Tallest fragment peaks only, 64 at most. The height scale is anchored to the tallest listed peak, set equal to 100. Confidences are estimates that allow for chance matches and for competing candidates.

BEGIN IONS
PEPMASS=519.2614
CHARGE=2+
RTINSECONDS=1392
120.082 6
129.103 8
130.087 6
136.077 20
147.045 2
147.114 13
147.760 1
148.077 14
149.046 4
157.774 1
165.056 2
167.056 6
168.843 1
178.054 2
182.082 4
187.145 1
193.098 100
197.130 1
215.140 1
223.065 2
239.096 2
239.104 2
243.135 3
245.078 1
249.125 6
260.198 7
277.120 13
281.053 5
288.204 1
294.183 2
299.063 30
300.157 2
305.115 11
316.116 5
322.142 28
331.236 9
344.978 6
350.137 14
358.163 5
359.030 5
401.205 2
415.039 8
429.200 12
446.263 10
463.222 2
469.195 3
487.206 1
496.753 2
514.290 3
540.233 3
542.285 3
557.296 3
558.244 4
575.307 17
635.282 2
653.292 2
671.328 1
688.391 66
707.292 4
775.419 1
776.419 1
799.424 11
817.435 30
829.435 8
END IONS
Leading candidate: (cam)-YELEDALK
Confidence in the match: 0.85
Other contenders: other 0.15
Molecular formula: C46H72N10O17
Mass error: +0.5 ppm
Matched intensity: 68%
Backbone bonds with an ion: 7 of 7
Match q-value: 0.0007
Taxon: Kuenenia stuttgartiensis
What each peak is:
129.103 → y1-18
130.087 → y1-17
136.077 → Imm-Y
147.114 → y1
193.098 → a1
215.140 → int EL-28
243.135 → int EL
245.078 → int ED
260.198 → y2
300.157 → int DAL
316.116 → int EDA
322.142 → a2
331.236 → y3
350.137 → b2
358.163 → int LED
429.200 → int LEDA
446.263 → y4
463.222 → b3
487.206 → int ELED
557.296 → y5-18
575.307 → y5
688.391 → y6
707.292 → b5
799.424 → y7-18
817.435 → y7

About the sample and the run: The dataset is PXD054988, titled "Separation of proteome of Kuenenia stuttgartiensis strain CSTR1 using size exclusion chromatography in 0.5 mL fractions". Origin (species): Candidatus Kuenenia stuttgartensis. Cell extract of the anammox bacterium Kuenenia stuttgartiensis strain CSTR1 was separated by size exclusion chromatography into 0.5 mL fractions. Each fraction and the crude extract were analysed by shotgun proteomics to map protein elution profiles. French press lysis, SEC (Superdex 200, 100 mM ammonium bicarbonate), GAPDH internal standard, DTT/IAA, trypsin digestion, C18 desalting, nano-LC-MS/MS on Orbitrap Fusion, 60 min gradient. Experimental condition: run type: fraction series; strain: CSTR1; material: cell extract; extract: size exclusion fraction F4 (0.5 mL); fraction: F4. The protease here was trypsin. The peptide ions were fragmented by HCD; the mass spectrometer was Orbitrap Fusion.